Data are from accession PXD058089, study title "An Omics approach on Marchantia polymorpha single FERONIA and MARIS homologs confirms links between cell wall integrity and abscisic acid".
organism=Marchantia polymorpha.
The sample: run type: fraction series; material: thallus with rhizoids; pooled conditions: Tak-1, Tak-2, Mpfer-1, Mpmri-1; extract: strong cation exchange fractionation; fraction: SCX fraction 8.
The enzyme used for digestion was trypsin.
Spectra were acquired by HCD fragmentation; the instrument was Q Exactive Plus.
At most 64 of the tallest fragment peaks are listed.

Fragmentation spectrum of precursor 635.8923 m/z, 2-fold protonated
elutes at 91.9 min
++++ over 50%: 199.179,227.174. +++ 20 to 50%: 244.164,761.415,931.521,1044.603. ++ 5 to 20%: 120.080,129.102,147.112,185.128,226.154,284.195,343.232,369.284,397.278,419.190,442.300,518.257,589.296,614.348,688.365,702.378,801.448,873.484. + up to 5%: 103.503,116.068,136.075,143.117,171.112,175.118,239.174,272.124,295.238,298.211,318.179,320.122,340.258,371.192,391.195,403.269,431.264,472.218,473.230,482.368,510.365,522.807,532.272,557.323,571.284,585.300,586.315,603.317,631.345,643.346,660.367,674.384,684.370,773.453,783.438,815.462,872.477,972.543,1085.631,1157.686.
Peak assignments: {"147.112": "y1", "244.164": "y2", "343.232": "y3", "442.300": "y4", "557.323": "y5", "614.348": "y6", "761.415": "y7", "931.521": "y9", "1044.603": "y10", "522.807": "y10++", "1157.686": "y11", "227.174": "b2", "340.258": "b3", "397.278": "b4", "510.365": "b5", "129.102": "y1-H2O", "226.154": "y2-H2O", "199.179": "a2", "369.284": "a4", "482.368": "a5", "143.117": "int(LG-CO)", "171.112": "int(LG)", "272.124": "int(GDV)", "284.195": "int(ILG)", "318.179": "int(GLF)", "320.122": "int(FGD)", "371.192": "int(GDVV)", "419.190": "int(FGDV)", "431.264": "int(LGLF)", "120.080": "immonium F"}
Leading candidate: IILGLFGDVVPK (99%)
Modified residues: none
Molecular formula: C62H103N13O15
Calculated monoisotopic mass: 1269.7697 Da
Precursor error: +0.3 ppm
Matched intensity: 78%
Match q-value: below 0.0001